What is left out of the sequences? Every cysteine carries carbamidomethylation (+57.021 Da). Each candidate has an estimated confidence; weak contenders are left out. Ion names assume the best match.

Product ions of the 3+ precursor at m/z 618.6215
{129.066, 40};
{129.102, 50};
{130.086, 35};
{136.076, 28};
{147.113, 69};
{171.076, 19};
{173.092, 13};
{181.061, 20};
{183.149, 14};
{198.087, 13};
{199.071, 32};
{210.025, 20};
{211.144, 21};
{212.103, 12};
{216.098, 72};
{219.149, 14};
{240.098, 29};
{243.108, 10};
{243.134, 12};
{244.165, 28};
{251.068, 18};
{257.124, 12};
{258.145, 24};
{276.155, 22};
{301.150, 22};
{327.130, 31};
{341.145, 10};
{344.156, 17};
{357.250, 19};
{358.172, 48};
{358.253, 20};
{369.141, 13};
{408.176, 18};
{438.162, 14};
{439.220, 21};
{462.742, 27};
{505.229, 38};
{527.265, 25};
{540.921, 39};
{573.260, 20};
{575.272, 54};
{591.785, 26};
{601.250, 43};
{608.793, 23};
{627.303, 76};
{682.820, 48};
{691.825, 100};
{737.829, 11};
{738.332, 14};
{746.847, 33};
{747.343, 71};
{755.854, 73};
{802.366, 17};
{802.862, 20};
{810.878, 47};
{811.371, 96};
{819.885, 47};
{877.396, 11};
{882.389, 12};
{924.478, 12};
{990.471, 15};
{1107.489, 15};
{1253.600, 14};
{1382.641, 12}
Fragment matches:
147.113: y1 +K
276.155: y2 +E
439.220: y3 +Y
924.478: y7
462.742: y7++
527.265: y8++ +E
591.785: y9++ +E
1253.600: y10 +A
627.303: y10++
1382.641: y11 +E
691.825: y11++
755.854: y12++ +Q
819.885: y13++ +Q
216.098: b2 +TN
344.156: b3 +Q
129.102: y1-H2O
130.086: y1-NH3
258.145: y2-H2O
682.820: y11-H2O++
746.847: y12-H2O++
747.343: y12-NH3++
810.878: y13-H2O++
811.371: y13-NH3++
198.087: b2-H2O
199.071: b2-NH3
327.130: b3-NH3
243.108: internal NQ
243.134: internal EL
257.124: internal QQ
136.076: imm(Y)
Match: TNQQEAEELRSEYEK
Reliability: 99%
Other candidates: none
Matched intensity: 61%; Bonds covered: 10 of 14; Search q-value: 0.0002; Protein match: Glycosyltransferase (PLOB_00009608, A0ABN8QT91); Measured neutral mass: 1852.843 Da; Residues whose order the peaks leave open: T1-N2, L9-E12

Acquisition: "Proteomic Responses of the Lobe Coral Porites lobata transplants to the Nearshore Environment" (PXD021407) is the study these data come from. Sample: Porites lobata. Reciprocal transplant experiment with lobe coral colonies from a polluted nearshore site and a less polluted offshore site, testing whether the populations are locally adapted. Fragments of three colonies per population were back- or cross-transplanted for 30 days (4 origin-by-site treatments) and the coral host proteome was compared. Recorded for this sample: material: coral fragment; extract: host S9 post-mitochondrial protein fraction, tryptic digest. The peptides result from digestion with trypsin. Note that the data were acquired on Q Exactive with HCD fragmentation.